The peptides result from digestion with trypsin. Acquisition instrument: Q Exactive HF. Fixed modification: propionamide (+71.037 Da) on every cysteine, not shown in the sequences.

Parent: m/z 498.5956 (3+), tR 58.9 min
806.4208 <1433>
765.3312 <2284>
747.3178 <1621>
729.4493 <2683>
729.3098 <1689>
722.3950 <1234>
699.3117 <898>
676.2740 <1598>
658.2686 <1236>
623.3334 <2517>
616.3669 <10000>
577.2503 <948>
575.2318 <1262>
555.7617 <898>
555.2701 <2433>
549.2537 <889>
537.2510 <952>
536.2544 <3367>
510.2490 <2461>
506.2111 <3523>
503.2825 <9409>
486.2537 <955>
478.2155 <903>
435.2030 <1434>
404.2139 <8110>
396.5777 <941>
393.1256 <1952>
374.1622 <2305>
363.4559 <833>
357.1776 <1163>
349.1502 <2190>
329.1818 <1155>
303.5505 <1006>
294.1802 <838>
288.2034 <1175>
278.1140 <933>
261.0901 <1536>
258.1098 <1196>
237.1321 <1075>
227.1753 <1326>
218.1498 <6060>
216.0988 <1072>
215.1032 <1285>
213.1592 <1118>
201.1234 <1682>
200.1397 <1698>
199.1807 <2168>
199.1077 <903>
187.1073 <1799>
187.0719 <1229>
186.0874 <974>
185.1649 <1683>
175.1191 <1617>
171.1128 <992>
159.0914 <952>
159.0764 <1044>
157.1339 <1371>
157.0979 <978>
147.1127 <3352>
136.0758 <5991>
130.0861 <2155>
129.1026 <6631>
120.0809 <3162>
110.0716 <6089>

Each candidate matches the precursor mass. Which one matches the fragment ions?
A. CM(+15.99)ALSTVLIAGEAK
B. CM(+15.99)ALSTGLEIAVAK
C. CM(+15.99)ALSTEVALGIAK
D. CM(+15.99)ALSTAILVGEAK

CM(+15.99)ALSTAILVGEAK, choice D.

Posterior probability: 0.99
Fragment ions:
y(6) 616.3669
y(5) 503.2825
y(4) 404.2139
y(1)-H2O 129.1026
y(2) 218.1498
b(4) 506.2111
y(1) 147.1127
y(7) 729.4493
b(7) 765.3312
int IL-CO 199.1807
y(1)-NH3 130.0861
b(3) 393.1256
y(2)-H2O 200.1397
int LV-CO 185.1649
y(2)-NH3 201.1234
b(7)-H2O 747.3178
b(6)-H2O 676.2740
int IL 227.1753
b(5)-H2O 575.2318
int GE 187.0719
int GEA 258.1098
int VGEA 357.1776
y(3)-H2O 329.1818
int LV 213.1592
int GE-CO 159.0764
int VG 157.0979
y(5)-NH3 486.2537
a(4) 478.2155